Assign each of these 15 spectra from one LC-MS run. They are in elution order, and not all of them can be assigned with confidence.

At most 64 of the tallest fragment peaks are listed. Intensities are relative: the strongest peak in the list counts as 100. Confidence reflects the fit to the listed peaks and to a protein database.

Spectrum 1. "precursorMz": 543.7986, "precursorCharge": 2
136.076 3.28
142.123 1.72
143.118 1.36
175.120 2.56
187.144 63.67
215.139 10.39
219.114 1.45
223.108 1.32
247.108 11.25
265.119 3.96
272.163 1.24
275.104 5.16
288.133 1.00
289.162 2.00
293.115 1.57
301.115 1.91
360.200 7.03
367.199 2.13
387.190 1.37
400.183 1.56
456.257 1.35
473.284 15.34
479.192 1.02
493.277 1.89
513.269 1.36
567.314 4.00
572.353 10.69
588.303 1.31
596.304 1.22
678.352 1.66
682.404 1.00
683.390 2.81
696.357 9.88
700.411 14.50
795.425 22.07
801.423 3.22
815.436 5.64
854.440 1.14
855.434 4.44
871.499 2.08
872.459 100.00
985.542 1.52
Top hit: TIGDQVLANR
P(correct): 99%
Next best: none
Chemical formula: C45H79N15O16; Calculated mass: 1085.5829 Da; Error: -0.3 ppm; Intensity explained: 75%; Backbone bonds with an ion: 9 of 9; Protein match: Peptide deformylase (def, A0A0D8FST1); Species: Ferrimicrobium acidiphilum; Stretches of unproven order: none
Fragment ions:
* 872.459 = y8
* 187.144 = a2
* 473.284 = y4
* 700.411 = y6
* 572.353 = y5
* 215.139 = b2
* 360.200 = y3
* 815.436 = y7
* 855.434 = y8-NH3
* 683.390 = y6-NH3
* 175.120 = y1
* 289.162 = y2
* 301.115 = int. GDQ
* 493.277 = y9^2
* 400.183 = int. GDQV
* 985.542 = y9
* 387.190 = b4
* 456.257 = y4-NH3
* 272.163 = b3
* 596.304 = b6-H2O

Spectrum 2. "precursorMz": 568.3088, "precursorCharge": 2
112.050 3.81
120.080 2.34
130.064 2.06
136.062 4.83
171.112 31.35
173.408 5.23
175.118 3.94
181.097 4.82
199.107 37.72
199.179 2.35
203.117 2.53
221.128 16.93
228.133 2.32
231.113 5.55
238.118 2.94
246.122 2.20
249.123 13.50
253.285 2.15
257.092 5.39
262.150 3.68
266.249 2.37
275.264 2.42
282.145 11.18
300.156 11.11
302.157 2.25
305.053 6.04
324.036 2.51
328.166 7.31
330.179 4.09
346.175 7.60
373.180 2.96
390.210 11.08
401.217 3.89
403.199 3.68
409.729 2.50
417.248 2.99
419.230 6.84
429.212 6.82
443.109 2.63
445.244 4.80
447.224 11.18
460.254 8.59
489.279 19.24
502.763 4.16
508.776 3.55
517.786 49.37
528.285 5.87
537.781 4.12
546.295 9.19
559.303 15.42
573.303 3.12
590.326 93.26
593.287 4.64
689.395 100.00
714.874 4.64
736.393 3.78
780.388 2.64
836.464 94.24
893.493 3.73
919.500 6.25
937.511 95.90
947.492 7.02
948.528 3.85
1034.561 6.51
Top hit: TPTFVTVQSR
P(correct): 99%
Next best: none
Chemical formula: C50H82N14O16; Calculated mass: 1134.6033 Da; Error: -0.2 ppm; Intensity explained: 87%; Backbone bonds with an ion: 9 of 9; Protein match: SpoVT-AbrB domain-containing protein (FEAC_06610, A0A0D8FYM9); Species: Ferrimicrobium acidiphilum; Stretches of unproven order: none
Fragment ions:
* 689.395 = y6
* 937.511 = y8
* 836.464 = y7
* 590.326 = y5
* 517.786 = y9^2
* 199.107 = b2
* 171.112 = a2
* 489.279 = y4
* 221.128 = int. TF-CO
* 559.303 = precursor-H2O^2
* 249.123 = int. TF
* 282.145 = b3-H2O
* 447.224 = b4
* 300.156 = b3
* 390.210 = y3
* 546.295 = b5
* 460.254 = y8-H2O^2
* 346.175 = int. PTF
* 328.166 = int. PTF-H2O
* 419.230 = a4
* 429.212 = b4-H2O
* 1034.561 = y9
* 919.500 = y8-H2O
* 528.285 = b5-H2O
* 231.113 = int. TF-H2O
* 181.097 = b2-H2O
* 445.244 = int. PTFV
* 175.118 = y1
* 262.150 = y2
* 508.776 = y9-H2O^2
* 573.303 = y5-NH3
* 373.180 = y3-NH3
* 409.729 = y7-H2O^2
* 120.080 = immonium F
* 228.133 = int. VQ

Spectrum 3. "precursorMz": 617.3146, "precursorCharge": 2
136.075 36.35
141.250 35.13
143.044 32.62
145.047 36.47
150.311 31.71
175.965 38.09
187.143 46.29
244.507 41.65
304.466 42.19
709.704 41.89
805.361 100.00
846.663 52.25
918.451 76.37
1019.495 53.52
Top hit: LTTLADMPM(+15.99)PK
P(correct): 55%
Next best: LTTLADM(+15.99)PMPK [35%]
The peaks do not settle the modification site.
Protein match: Protease HtpX homolog (htpX, A0A0D8FRW7); Species: Ferrimicrobium acidiphilum
Fragment ions for the first candidate:
* 805.361 = y7
* 918.451 = y8
* 1019.495 = y9
* 187.143 = a2

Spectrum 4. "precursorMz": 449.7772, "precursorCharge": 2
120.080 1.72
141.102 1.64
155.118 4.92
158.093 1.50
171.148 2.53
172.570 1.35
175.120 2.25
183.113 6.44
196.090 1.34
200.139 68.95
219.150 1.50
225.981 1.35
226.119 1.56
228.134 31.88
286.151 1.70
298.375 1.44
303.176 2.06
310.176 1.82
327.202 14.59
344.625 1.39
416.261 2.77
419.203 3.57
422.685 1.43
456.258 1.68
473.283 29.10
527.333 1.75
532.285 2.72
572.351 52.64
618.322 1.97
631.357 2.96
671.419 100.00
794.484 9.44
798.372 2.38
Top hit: NIVVGLGAR
P(correct): 99%
Next best: none
Chemical formula: C39H71N13O11; Calculated mass: 897.5396 Da; Error: +0.3 ppm; Intensity explained: 85%; Backbone bonds with an ion: 6 of 8; Protein match: Formate--tetrahydrofolate ligase (fhs, A0A0D8FUQ0); Species: Ferrimicrobium acidiphilum; Stretches of unproven order: N1-I2, G7-A8
Fragment ions:
* 671.419 = y7
* 200.139 = a2
* 572.351 = y6
* 228.134 = b2
* 473.283 = y5
* 327.202 = b3
* 416.261 = y4
* 175.120 = y1
* 303.176 = y3
* 310.176 = b3-NH3
* 286.151 = y3-NH3
* 456.258 = y5-NH3
* 158.093 = y1-NH3

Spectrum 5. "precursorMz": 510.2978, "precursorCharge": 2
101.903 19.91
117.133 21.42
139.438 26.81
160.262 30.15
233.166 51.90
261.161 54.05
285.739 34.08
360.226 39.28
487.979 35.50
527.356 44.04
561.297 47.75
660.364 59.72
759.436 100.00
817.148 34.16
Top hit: IFVVGSGGVGK
P(correct): 90%
Next best: none
Chemical formula: C47H78N12O13; Calculated mass: 1018.5811 Da; Error: -0.1 ppm; Intensity explained: 59%; Backbone bonds with an ion: 4 of 10; Protein match: Anion-transporting ATPase (FEAC_18510, A0A0D8FVU0); Species: Ferrimicrobium acidiphilum; Stretches of unproven order: I1-F2, G5-G7, G8-K11
Fragment ions:
* 759.436 = y9
* 660.364 = b7
* 261.161 = b2
* 233.166 = a2
* 561.297 = y7
* 360.226 = b3

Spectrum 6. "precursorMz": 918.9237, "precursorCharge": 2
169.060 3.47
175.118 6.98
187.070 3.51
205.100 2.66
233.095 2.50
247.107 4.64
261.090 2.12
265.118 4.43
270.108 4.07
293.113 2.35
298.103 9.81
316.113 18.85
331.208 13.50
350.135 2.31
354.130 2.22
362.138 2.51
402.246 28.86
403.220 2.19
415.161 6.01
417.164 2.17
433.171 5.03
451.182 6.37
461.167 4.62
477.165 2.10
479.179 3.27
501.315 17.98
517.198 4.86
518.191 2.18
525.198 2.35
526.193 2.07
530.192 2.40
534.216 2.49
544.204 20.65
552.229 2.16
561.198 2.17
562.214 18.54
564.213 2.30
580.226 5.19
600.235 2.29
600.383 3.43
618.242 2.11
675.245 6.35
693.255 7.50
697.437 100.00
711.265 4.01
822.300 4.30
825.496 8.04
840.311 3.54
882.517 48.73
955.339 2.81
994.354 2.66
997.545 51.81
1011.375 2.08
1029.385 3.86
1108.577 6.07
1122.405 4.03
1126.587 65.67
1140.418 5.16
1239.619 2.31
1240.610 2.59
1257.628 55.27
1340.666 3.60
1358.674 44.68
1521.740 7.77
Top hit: EGEYTMEDGQPVVAGVR
P(correct): 99%
Next best: none
Chemical formula: C77H121N21O29S; Calculated mass: 1835.8360 Da; Error: -1.7 ppm; Intensity explained: 89%; Backbone bonds with an ion: 14 of 16; Protein match: Isoleucine--tRNA ligase (ileS, A0A0D8FWJ5); Species: Ferrimicrobium acidiphilum; Stretches of unproven order: E1-G2, G15-V16
Fragment ions:
* 697.437 = y7
* 1126.587 = y11
* 1257.628 = y12
* 997.545 = y10
* 882.517 = y9
* 1358.674 = y13
* 402.246 = y4
* 316.113 = b3
* 562.214 = b5-H2O
* 501.315 = y5
* 331.208 = y3
* 298.103 = b3-H2O
* 825.496 = y8
* 1521.740 = y14
* 693.255 = b6-H2O
* 175.118 = y1
* 451.182 = a4
* 1108.577 = y11-H2O
* 580.226 = b5
* 1140.418 = b10
* 247.107 = int. YT-H2O
* 461.167 = b4-H2O
* 265.118 = int. YT
* 822.300 = b7-H2O
* 1122.405 = b10-H2O
* 711.265 = b6
* 1340.666 = y13-H2O
* 840.311 = b7
* 187.070 = b2
* 169.060 = b2-H2O
* 600.383 = y6
* 479.179 = b4
* 955.339 = b8
* 205.100 = int. TM-CO
* 994.354 = b9-H2O
* 1240.610 = y12-NH3
* 362.138 = int. TME
* 233.095 = int. TM
* 293.113 = int. EY
* 525.198 = int. EYTM
* 1239.619 = y12-H2O
* 350.135 = int. GEY
* 552.229 = a5
* 261.090 = int. ME
* 477.165 = int. TMED

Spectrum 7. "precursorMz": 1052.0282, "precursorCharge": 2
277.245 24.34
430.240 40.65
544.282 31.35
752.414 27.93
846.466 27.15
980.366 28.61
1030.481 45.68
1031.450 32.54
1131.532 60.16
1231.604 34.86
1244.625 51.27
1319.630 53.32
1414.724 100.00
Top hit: AFGAENVGLLTGDNSINPSAR
P(correct): 90%
Next best: none
Chemical formula: C89H143N27O32; Calculated mass: 2102.0392 Da; Error: +1.2 ppm; Intensity explained: 59%; Backbone bonds with an ion: 6 of 20; Protein match: ATP-dependent RNA helicase DbpA (dbpA1, A0A0D8FXK7); Species: Ferrimicrobium acidiphilum; Stretches of unproven order: A1-V7, G8-L9, G12-I16, P18-R21
Fragment ions:
* 1414.724 = y14
* 1131.532 = y11
* 1244.625 = y12
* 1030.481 = y10
* 430.240 = y4
* 544.282 = y5

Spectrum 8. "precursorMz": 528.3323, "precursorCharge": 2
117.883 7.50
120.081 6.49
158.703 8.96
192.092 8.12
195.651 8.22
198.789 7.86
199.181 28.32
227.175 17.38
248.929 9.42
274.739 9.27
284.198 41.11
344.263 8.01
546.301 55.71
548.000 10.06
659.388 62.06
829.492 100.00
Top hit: LLGLLGSGAVR
P(correct): 90%
Next best: none
Chemical formula: C47H86N14O13; Calculated mass: 1054.6499 Da; Error: +0.2 ppm; Intensity explained: 78%; Backbone bonds with an ion: 4 of 10; Protein match: Putative nudix hydrolase NudL (nudL, A0A0D8FYR9); Species: Ferrimicrobium acidiphilum; Stretches of unproven order: G6-R11
Fragment ions:
* 829.492 = y9
* 659.388 = y7
* 546.301 = y6
* 284.198 = b3
* 199.181 = a2
* 227.175 = b2

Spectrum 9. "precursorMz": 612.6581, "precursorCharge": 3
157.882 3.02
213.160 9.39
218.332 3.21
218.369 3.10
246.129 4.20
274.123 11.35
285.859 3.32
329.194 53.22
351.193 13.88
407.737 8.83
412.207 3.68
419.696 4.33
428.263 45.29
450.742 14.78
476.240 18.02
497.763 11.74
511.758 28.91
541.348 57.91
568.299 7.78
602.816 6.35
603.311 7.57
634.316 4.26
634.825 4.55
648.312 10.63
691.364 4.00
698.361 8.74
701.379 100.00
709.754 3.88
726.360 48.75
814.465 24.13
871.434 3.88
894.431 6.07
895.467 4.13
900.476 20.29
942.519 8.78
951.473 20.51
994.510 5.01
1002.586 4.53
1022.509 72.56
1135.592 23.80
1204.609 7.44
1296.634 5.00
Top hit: AFEHAGLPAGALC(+57.02)LVPGR
P(correct): 99%
Next best: none
Chemical formula: C82H130N24O22S; Calculated mass: 1834.9512 Da; Error: +0.7 ppm; Intensity explained: 82%; Backbone bonds with an ion: 9 of 17; Protein match: L-glutamate gamma-semialdehyde dehydrogenase (rocA2, A0A0D8FUP3); Species: Ferrimicrobium acidiphilum; Stretches of unproven order: A1-L7, P16-R18
Fragment ions:
* 701.379 = y6
* 1022.509 = b11
* 541.348 = y5
* 329.194 = y3
* 726.360 = b7
* 428.263 = y4
* 511.758 = b11^2
* 814.465 = y7
* 1135.592 = b12
* 951.473 = b10
* 476.240 = b10^2
* 351.193 = y6^2
* 274.123 = int. LC(+57.02)
* 648.312 = b13^2
* 213.160 = int. LV
* 407.737 = y7^2
* 942.519 = y9
* 698.361 = a7
* 568.299 = b12^2
* 994.510 = a11
* 246.129 = int. LC(+57.02)-CO
* 412.207 = b8^2

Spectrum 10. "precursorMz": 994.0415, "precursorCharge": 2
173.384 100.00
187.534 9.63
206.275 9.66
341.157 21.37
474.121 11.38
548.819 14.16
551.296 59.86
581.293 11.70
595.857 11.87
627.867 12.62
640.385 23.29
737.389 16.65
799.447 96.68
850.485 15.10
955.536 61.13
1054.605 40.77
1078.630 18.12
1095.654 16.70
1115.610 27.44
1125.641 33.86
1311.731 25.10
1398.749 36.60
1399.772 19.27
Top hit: LGLTGFSWAVGVPGSVGGAVR
P(correct): 90%
Next best: none
Chemical formula: C91H143N25O25; Calculated mass: 1986.0687 Da; Error: -0.1 ppm; Intensity explained: 42%; Backbone bonds with an ion: 6 of 20; Protein match: UDP-N-acetylenolpyruvoylglucosamine reductase (murB, A0A0D8FWK6); Species: Ferrimicrobium acidiphilum; Stretches of unproven order: L1-F6, G11-V12, P13-R21
Fragment ions:
* 799.447 = y9
* 955.536 = y11
* 1054.605 = y12
* 1398.749 = y15
* 1125.641 = y13
* 1311.731 = y14

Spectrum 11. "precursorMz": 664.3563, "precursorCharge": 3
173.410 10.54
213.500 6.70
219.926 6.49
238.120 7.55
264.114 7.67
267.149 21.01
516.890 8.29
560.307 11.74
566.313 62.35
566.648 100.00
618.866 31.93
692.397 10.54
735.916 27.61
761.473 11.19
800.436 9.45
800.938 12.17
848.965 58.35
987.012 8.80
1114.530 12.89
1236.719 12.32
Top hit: FFPESFPQLHLALFAAR
P(correct): 90%
Next best: none
Chemical formula: C98H139N23O22; Calculated mass: 1990.0465 Da; Error: +0.3 ppm; Intensity explained: 82%; Backbone bonds with an ion: 6 of 16; Protein match: DSBA-like thioredoxin domain protein (FEAC_00730, A0A0D8FY52); Species: Ferrimicrobium acidiphilum; Stretches of unproven order: P7-H10, L11-R17
Fragment ions:
* 566.648 = y15^3 isotope
* 566.313 = y15^3
* 848.965 = y15^2
* 618.866 = y11^2
* 735.916 = y13^2
* 267.149 = a2
* 1236.719 = y11
* 800.938 = y14^2 isotope
* 761.473 = y7
* 692.397 = y12^2
* 800.436 = y14^2

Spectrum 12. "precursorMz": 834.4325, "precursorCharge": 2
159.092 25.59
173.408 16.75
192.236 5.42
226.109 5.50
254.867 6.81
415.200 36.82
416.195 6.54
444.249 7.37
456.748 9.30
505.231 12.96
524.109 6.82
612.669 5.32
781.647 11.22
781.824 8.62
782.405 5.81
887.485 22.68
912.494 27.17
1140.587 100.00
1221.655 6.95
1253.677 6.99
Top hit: DLWLPMPGGNGLELR
P(correct): 60%
Next best: none
Fragment ions:
* 1140.587 = y11
* 415.200 = b3
* 912.494 = y9
* 159.092 = immonium W
* 456.748 = y9^2
* 1253.677 = y12

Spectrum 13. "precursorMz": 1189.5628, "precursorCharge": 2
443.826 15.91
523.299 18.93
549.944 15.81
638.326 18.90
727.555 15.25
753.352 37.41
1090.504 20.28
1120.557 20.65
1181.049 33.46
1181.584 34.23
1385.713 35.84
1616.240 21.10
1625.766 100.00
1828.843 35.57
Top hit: VVGSAHSDPYSSAAAAC(+57.02)AALYGPR
P(correct): 60%
Next best: none
Fragment ions:
* 1625.766 = y16
* 753.352 = b8
* 1181.049 = precursor-NH3^2
* 1120.557 = y11
* 1090.504 = y22^2
* 638.326 = b7

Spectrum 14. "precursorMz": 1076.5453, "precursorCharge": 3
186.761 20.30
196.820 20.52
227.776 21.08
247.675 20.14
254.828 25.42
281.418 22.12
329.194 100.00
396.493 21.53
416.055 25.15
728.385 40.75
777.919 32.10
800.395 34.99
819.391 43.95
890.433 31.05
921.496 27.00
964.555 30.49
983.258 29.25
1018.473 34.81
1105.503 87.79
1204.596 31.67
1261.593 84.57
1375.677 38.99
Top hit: FGEISDAVAPVAAVAGVLADLGVSSMQLDDPGR
P(correct): 60%
Next best: none
Fragment ions:
* 329.194 = y3
* 1105.503 = y10
* 1261.593 = y12
* 819.391 = b8
* 800.395 = y7
* 1018.473 = y9
* 890.433 = b9

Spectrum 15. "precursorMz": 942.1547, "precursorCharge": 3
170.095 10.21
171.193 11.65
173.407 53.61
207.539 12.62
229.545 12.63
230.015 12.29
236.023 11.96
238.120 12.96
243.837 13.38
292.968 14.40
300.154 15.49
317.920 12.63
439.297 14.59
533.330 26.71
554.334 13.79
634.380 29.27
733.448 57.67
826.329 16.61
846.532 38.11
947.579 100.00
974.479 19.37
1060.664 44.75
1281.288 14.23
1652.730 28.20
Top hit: VEAVGELEFFDDANDLLTLVTTLTAK
P(correct): 90%
Next best: none
Chemical formula: C127H202N28O44; Calculated mass: 2823.4430 Da; Error: -0.2 ppm; Intensity explained: 55%; Backbone bonds with an ion: 8 of 25; Protein match: Protease synthase and sporulation protein PAI 2 (paiB, A0A0D8FRE6); Species: Ferrimicrobium acidiphilum; Stretches of unproven order: V1-A3, V4-F9, F10-L16, T22-K26
Fragment ions:
* 947.579 = y9
* 733.448 = y7
* 1060.664 = y10
* 846.532 = y8
* 634.380 = y6
* 533.330 = y5
* 974.479 = b9
* 300.154 = b3

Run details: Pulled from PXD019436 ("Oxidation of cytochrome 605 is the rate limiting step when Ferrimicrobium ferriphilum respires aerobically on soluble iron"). Sample source (organism): Ferrimicrobium acidiphilum DSM 19497. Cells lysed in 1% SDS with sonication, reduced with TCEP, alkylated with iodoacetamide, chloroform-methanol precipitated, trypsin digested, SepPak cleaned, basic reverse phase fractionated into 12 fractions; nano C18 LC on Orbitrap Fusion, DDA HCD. Sample details: strain: DSM 19497; material: cells. The protein sample was treated with trypsin for digestion. Fragment spectra were generated by HCD and measured on Orbitrap Fusion.